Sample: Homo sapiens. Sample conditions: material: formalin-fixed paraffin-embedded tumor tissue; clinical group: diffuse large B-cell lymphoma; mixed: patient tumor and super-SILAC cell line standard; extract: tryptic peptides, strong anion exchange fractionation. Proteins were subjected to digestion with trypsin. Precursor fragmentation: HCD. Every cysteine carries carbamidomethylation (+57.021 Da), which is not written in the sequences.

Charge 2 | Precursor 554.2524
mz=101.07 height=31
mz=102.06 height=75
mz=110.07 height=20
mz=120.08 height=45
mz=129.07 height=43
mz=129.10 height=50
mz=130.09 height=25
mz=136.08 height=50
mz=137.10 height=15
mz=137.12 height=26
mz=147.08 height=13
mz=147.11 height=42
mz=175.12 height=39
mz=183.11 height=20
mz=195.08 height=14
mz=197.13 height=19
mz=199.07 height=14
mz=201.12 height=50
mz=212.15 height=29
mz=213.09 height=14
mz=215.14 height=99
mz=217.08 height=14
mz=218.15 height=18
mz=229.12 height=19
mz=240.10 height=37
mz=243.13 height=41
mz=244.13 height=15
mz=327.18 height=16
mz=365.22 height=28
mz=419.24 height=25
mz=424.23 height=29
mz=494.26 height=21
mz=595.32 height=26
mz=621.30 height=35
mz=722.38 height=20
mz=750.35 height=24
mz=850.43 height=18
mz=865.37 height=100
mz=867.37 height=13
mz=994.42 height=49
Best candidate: IEN[+0.9840]ESDMIR
Certainty: 99%
Also possible: none close
Mods: deamidation on N3; Monoisotopic mass: 1106.4914 Da; Backbone bonds with an ion: 6 of 8; Observed mass: 1106.490 Da; Stretches of unproven order: S5-D6, M7-I8
Marked peaks: 175.12 is y1; 419.24 is y3; 621.30 is y5; 750.35 is y6; 865.37 is y7; 994.42 is y8; 243.13 is b2; 215.14 is a2; 102.06 is Imm-E